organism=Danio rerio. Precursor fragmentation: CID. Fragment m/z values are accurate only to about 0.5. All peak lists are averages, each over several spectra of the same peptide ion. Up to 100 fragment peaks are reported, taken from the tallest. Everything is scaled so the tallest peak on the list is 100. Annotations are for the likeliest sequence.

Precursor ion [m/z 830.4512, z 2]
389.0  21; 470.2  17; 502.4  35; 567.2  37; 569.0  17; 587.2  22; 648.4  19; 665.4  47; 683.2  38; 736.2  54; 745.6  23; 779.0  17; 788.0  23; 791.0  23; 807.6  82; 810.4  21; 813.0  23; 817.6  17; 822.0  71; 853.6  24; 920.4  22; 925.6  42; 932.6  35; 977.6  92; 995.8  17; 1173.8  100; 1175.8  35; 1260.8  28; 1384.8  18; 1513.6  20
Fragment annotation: 1173.8 y(11), 977.6 y(9), 807.6 y(7), 736.2 y(6), 665.4 y(5), 683.2 b(7), 567.2 b(6)-NH3, 502.4 y(4), 1260.8 y(12), 853.6 b(9), 745.6 y(14)(2+), 587.2 y(11)(2+), 920.4 y(8), 389.0 y(3), 1513.6 b(15), 648.4 y(5)-NH3, 1384.8 b(14), 470.2 b(5)-NH3
Likeliest peptide: GLNDSPVGLAAYILEK - 99%
Modifications: none